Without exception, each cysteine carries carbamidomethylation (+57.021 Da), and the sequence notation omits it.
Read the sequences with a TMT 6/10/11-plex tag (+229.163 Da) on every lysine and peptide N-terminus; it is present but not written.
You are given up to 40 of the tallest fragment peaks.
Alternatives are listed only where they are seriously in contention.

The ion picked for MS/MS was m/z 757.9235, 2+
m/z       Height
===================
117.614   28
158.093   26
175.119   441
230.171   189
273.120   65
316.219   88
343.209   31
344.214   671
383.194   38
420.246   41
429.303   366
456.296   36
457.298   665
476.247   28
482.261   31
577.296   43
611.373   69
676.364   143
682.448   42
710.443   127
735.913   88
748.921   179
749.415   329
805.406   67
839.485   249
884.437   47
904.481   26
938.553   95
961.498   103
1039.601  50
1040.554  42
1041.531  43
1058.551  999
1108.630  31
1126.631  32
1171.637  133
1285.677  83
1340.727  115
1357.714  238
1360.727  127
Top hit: NLPGVEVTSVDR
ID confidence: high
Competing matches: -
Elemental formula: C62[13C]4H112N17[15N]O22 | Mass error: +1.4 ppm | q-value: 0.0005 | From protein: Large ribosomal subunit protein uL4 C-terminal domain-containing protein (CHLRE_09g397697v5, A8J0I0) | Neutral mass: 1513.832 Da
Peak annotations:
175.119	y1+
476.247	y4+
577.296	y5+
676.364	y6+
805.406	y7+
904.481	y8+
961.498	y9+
1058.551	y10+
1171.637	y11+
344.214	b1+
457.298	b2+
611.373	b4+
710.443	b5+
839.485	b6+
938.553	b7+
1039.601	b8+
1126.631	b9+
1340.727	b11+
158.093	y1-NH3+
273.120	y2-NH3+
1041.531	y10-NH3+
1108.630	b9-H2O+
316.219	a1+
429.303	a2+
682.448	a5+
748.921	prec-H2O++
749.415	prec-NH3++
383.194	int PGVE
482.261	int PGVEV
230.171	tag ion

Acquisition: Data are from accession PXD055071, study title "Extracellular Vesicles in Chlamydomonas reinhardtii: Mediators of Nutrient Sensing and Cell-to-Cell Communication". Sample origin: Chlamydomonas reinhardtii. Recorded for this sample: material: extracellular vesicles from culture medium. Digest: trypsin. Measured on Orbitrap Fusion (HCD).